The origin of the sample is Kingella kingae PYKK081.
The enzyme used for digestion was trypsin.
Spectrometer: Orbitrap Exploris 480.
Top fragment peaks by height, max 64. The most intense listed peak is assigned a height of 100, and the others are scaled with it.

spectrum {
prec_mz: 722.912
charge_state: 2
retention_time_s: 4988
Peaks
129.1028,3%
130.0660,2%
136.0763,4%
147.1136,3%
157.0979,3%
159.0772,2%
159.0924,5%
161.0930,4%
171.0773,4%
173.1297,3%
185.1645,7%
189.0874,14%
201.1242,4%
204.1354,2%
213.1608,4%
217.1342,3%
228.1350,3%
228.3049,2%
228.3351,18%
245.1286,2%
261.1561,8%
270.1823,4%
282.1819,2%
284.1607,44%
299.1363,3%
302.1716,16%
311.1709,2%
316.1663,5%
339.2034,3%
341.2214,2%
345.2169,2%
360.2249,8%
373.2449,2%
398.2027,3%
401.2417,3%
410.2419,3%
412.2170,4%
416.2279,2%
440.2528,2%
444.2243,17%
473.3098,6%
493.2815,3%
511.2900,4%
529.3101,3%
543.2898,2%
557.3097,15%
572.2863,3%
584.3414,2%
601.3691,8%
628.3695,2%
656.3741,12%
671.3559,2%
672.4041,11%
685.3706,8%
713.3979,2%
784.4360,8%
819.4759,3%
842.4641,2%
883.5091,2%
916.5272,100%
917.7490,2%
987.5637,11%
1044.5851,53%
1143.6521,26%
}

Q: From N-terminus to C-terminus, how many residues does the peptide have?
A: A total of 15 residues.

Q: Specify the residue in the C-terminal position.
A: Lysine, i.e. K.

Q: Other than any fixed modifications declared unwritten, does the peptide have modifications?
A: No modifications to list.

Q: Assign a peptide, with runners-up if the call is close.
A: TSIVGAPFAQIVGGK - 99%

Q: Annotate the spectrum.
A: 129.1028 -> y1-H2O | 147.1136 -> y1 | 157.0979 -> int VG | 161.0930 -> a2 | 171.0773 -> b2-H2O | 173.1297 -> int SI-CO | 185.1645 -> int IV-CO | 189.0874 -> b2 | 201.1242 -> int SI | 204.1354 -> y2 | 213.1608 -> int IV | 217.1342 -> int PF-CO | 228.1350 -> int VGA | 245.1286 -> int PF | 261.1561 -> y3 | 270.1823 -> int IVG | 284.1607 -> b3-H2O | 302.1716 -> b3 | 316.1663 -> int APF | 341.2214 -> int QIV | 360.2249 -> y4 | 373.2449 -> a4 | 401.2417 -> b4 | 410.2419 -> y8++ | 440.2528 -> b5-H2O | 444.2243 -> int PFAQ | 473.3098 -> y5 | 511.2900 -> b6-H2O | 557.3097 -> int PFAQI | 584.3414 -> y6-NH3 | 601.3691 -> y6 | 656.3741 -> int PFAQIV | 672.4041 -> y7 | 819.4759 -> y8 | 916.5272 -> y9 | 987.5637 -> y10 | 1044.5851 -> y11 | 1143.6521 -> y12

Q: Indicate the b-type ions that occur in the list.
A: b2, b3 and b4.